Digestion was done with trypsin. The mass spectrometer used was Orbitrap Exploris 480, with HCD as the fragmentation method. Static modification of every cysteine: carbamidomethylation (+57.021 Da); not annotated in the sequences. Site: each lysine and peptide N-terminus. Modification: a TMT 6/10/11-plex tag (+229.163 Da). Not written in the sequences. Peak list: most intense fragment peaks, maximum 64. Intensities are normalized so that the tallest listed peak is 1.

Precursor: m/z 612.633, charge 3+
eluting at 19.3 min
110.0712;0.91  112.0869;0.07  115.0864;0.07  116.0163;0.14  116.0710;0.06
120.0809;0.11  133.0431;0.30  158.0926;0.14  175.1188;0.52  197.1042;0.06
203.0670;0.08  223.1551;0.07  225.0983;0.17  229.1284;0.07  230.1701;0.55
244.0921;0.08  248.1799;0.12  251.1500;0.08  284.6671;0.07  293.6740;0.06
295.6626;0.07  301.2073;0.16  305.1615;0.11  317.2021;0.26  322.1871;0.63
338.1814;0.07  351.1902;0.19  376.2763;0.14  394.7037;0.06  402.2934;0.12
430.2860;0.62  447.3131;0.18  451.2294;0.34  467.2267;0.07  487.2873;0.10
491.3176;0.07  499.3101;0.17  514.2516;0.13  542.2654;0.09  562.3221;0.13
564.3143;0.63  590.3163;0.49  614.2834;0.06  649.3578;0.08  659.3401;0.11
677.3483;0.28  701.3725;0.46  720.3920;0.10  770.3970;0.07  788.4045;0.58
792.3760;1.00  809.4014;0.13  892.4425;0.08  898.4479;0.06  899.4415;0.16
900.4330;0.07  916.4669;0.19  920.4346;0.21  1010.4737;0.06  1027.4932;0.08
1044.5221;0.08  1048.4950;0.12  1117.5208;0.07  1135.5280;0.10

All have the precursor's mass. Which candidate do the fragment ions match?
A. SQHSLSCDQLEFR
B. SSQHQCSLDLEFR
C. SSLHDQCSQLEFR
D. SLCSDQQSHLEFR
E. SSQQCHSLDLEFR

It's D: SLCSDQQSHLEFR. Matches among the b and y ions: 5 for A, 5 for B, 5 for C, 18 for D and 5 for E.

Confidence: confident, 99%
What each peak is: y1 = 175.12 | y2 = 322.19 | y3 = 451.23 | y4 = 564.31 | y5 = 701.37 | y5^2 = 351.19 | y6 = 788.40 | y6^2 = 394.70 | y7 = 916.47 | y8 = 1044.52 | b1 = 317.20 | b2 = 430.29 | b3 = 590.32 | b4 = 677.35 | b5 = 792.38 | b6 = 920.43 | b7 = 1048.50 | b8 = 1135.53 | y1-17 = 158.09 | y2-17 = 305.16 | y6-18 = 770.40 | y7-18 = 898.45 | y7-17 = 899.44 | y8-17 = 1027.49 | y8-17^2 = 514.25 | b4-18 = 659.34 | b8-18 = 1117.52 | a2 = 402.29 | a3 = 562.32 | a4 = 649.36 | a6 = 892.44 | SH-28 internal = 197.10 | SD internal = 203.07 | HL-28 internal = 223.16 | SH internal = 225.10 | DQ internal = 244.09 | HL internal = 251.15 | SHL internal = 338.18 | SHLE internal = 467.23 | immonium H = 110.07 | immonium R-17 = 112.09 | immonium F = 120.08 | immonium C(cam) = 133.04 | intact tag = 230.17